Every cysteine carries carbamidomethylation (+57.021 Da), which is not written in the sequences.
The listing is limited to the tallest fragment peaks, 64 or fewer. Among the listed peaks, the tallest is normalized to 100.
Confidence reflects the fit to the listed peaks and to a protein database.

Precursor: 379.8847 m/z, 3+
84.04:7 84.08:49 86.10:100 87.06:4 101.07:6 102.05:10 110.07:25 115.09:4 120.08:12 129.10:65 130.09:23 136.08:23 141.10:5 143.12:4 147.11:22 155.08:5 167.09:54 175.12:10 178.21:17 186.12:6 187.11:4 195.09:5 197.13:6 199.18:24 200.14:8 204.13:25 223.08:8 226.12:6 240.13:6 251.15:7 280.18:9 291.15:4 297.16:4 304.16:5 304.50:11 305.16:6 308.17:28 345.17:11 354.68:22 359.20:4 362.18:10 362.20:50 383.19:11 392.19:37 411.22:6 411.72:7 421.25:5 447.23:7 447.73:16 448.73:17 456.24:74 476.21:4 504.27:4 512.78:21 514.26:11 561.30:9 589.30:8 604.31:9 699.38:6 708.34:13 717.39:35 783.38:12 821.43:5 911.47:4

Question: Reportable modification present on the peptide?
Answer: Affirmative: phosphorylation on S5.

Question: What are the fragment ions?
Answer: y1 +K = 147.11; y2 +G = 204.13; y8 = 783.38; y8++ = 392.19; y9++ +I = 448.73; y10++ +K = 512.78; y1-H2O = 129.10; y1-NH3 = 130.09; y2-H2O = 186.12; y2-NH3 = 187.11; y8-H2O++ = 383.19; y10-NH3++ = 504.27; immonium K-NH3 = 84.08; immonium L/I = 86.10

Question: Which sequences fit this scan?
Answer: LKIAS(+79.97)KGVGGK, 0.99

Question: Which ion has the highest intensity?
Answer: Identity of m/z 86.10: immonium L/I - the immonium ion of leucine or isoleucine.